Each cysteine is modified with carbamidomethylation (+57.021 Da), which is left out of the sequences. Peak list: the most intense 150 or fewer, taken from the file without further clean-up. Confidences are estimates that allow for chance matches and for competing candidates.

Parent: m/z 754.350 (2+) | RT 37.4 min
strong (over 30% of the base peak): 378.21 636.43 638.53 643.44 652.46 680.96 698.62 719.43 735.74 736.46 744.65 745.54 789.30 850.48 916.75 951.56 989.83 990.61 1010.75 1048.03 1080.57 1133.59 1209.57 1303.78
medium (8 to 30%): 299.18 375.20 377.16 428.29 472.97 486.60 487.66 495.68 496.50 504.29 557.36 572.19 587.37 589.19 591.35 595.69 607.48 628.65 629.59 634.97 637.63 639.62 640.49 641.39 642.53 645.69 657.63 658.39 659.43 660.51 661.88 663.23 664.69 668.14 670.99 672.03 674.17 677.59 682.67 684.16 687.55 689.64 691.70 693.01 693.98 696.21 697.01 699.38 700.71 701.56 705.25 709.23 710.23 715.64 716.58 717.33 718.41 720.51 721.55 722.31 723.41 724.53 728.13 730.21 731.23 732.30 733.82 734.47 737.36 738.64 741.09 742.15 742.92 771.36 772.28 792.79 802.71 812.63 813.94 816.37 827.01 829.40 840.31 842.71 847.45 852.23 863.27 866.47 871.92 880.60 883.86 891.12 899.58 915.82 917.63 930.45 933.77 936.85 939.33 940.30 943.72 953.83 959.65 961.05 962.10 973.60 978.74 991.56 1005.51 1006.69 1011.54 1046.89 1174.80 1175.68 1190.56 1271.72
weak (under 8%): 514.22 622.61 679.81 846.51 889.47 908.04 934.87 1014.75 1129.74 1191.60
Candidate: NALEETMKSEGLGE (0.99)
Intensity explained: 24%
Cleavages seen: 11 of 13
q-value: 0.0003
Source protein: Phosphocarrier protein HPr (ptsH, P08877)
Protein's organism: Bacillus subtilis
Measured neutral mass: 1506.685 Da
Peptide ends: one end was not made by the enzyme
Fragment matches: b(3)+ (299.18), y(4)+ (375.20), b(4)+ (428.29), y(5)+ (504.29), b(5)+ (557.36), y(6)+ (591.35), b(12)++ (652.46), b(6)+ (658.39), b(13)++ (680.96), y(7)+ (719.43), y(7)+ iso1 (720.51), b(7)-H2O+ (771.36), b(7)-H2O+ iso1 (772.28), b(7)+ (789.30), y(8)+ (850.48), a(8)+ (889.47), y(9)+ (951.56), y(10)+ (1080.57), b(10)+ (1133.59), b(11)+ (1190.56), y(11)+ (1209.57), b(12)+ (1303.78)

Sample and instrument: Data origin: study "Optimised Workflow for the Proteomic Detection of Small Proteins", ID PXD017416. Organism(s): Bacillus subtilis subsp. subtilis str. 168. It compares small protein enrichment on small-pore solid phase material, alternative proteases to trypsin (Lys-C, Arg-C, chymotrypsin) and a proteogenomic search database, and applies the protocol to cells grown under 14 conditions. Sample conditions: strain: 168 trp+; material: cells (intracellular proteins); extract: Arg-C digest; method: LTQ Orbitrap Elite, CID. The digestion used trypsin. The method of fragmentation was CID. Fragment tolerance: 0.5 m/z.